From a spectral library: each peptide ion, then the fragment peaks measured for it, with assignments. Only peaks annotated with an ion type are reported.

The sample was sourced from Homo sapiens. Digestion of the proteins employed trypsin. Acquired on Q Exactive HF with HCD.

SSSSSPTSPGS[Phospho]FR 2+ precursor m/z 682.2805
147.077 9 = a2 | 157.061 14 = b2-H2O | 175.072 22 = b2 | 175.119 9 = y1 |
185.093 5 = int(SP) | 244.093 47 = b3-H2O | 262.104 11 = b3 | 268.130 5 = int(SPT-H2O) |
286.140 4 = int(SPT) | 322.188 19 = y2 | 331.125 18 = b4-H2O | 415.712 22 = y8-H3PO4++ |
418.157 21 = b5-H2O | 436.168 8 = b5 | 464.701 32 = y8++ | 499.211 5 = y9-H2O++ |
508.217 6 = y9++ | 545.284 40 = y5-H3PO4 | 632.316 16 = y6-H3PO4 | 643.261 31 = y5 |
730.294 15 = y6 | 733.364 11 = y7-H3PO4 | 830.417 100 = y8-H3PO4 | 831.341 11 = y7 |
910.384 8 = y8-H2O | 917.450 17 = y9-H3PO4 | 928.394 75 = y8 | 1004.482 11 = y10-H3PO4 |
1015.427 10 = y9 | 1091.514 5 = y11-H3PO4 | 1102.459 8 = y10 | 1189.494 4 = y11
Chance of being right: 0.99